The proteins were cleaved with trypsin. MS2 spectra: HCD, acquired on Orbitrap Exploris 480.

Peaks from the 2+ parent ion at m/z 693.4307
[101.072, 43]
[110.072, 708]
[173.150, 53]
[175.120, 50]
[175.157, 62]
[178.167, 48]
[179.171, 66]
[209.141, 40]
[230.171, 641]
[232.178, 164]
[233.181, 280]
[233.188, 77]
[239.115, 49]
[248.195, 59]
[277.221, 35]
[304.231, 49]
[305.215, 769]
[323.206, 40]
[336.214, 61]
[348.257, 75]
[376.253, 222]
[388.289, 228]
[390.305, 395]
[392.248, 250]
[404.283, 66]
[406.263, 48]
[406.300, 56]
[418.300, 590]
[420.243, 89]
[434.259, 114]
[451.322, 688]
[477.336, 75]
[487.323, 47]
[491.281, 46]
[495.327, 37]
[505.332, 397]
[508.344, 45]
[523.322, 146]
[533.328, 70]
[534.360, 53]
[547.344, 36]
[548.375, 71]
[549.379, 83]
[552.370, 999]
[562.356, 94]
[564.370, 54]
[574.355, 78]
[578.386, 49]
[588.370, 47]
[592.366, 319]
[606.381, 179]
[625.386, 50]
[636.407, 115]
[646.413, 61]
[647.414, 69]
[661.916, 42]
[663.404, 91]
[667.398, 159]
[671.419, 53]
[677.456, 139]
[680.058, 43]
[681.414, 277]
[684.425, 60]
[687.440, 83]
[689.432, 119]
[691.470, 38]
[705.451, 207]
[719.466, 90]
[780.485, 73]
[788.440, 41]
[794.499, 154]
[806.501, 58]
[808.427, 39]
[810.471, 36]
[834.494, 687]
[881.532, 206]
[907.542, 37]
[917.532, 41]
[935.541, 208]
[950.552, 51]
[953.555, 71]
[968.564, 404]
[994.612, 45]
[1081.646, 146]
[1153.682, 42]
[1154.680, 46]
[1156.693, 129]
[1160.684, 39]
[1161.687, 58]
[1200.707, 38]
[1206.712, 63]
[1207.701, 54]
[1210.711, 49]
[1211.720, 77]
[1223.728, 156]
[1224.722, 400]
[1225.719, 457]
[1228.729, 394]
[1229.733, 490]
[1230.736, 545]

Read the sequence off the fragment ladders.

Converting the precursor at m/z 693.4307 (2+) to neutral mass gives 1384.847 Da.

y ladder from the C-terminus, baseline water + proton = 19.018:
y1 451.322: +432.304 = K(+304.21)
y2 552.370: +101.048 = T
y3 681.414: +129.044 = E
y4 794.499: +113.085 = L/I
y5 881.532: +87.033 = S
y6 968.564: +87.032 = S
Taking the last y ion from MH+ leaves 417.29 = L/I with the terminal +304.21

b-ion series, N-terminus onward, starting at 1.007 (a proton):
b1 418.300: +417.293 = L/I with the terminal +304.21
b2 505.332: +87.032 = S
b3 592.366: +87.034 = S
b4 705.451: +113.085 = L/I
b5 834.494: +129.043 = E
b6 935.541: +101.047 = T
From the last b ion to the whole peptide (MH+, less water): 432.30 = K(+304.21)

We match the spectrum to (+304.21)-ISSLETK(+304.21), calculated mass 1384.842 Da. Note that the steps do not separate L from I.

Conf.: secure
Annotation: 451.322: y1; 552.370: y2; 681.414: y3; 794.499: y4; 881.532: y5; 968.564: y6; 418.300: b1; 505.332: b2; 592.366: b3; 705.451: b4; 834.494: b5; 935.541: b6; 534.360: y2-H2O; 663.404: y3-H2O; 950.552: y6-H2O; 487.323: b2-H2O; 574.355: b3-H2O; 687.440: b4-H2O; 917.532: b6-H2O; 390.305: a1; 477.336: a2; 564.370: a3; 677.456: a4; 806.501: a5; 907.542: a6; 684.425: prec-H2O²⁺; 305.215: tag ion